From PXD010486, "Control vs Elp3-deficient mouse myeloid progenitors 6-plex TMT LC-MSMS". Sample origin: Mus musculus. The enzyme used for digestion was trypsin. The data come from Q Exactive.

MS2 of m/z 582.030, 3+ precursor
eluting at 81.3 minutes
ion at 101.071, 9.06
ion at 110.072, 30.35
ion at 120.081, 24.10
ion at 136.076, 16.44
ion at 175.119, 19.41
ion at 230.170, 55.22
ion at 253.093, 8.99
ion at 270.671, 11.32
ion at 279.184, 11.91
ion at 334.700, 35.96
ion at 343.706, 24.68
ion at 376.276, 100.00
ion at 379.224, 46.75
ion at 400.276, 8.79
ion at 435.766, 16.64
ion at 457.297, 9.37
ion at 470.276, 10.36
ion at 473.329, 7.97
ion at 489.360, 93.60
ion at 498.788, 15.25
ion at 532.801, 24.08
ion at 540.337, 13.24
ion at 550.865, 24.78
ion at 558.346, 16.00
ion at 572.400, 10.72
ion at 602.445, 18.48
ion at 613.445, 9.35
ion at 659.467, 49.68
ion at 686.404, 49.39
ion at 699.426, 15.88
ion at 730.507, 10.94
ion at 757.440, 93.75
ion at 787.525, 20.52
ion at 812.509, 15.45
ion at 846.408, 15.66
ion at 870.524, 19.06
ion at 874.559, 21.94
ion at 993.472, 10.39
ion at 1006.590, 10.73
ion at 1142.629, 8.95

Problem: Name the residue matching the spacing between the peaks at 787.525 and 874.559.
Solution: The gap comes to 87.034. The residue that fits is serine (S), residue mass 87.032.

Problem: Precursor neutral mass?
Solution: Multiplying (m/z − 1.00728) by 3 gives a neutral mass of 1743.068 Da.

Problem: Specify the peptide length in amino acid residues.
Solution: A total of 14 residues.

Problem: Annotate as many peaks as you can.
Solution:
376.276  y_1
489.360  y_2
602.445  y_3
659.467  y_4
730.507  y_5
787.525  y_6
874.559  y_7
400.276  b_2
457.297  b_3
558.346  b_4
686.404  b_5
757.440  b_6
870.524  b_7
1142.629  b_11
540.337  b_4-H2O
101.071  Imm-Q
230.170  whole tag

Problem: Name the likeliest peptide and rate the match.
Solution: (tmt)-AVGTQALSGAGLLK(tmt)
Est. probability: 0.99

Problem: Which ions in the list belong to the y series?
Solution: y1, y2, y3, y4, y5, y6 and y7.

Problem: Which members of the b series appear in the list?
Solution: b2, b3, b4, b5, b6, b7 and b11.

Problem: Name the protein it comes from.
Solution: Sorting nexin-1 (Snx1, Q9WV80), residues 273 to 286.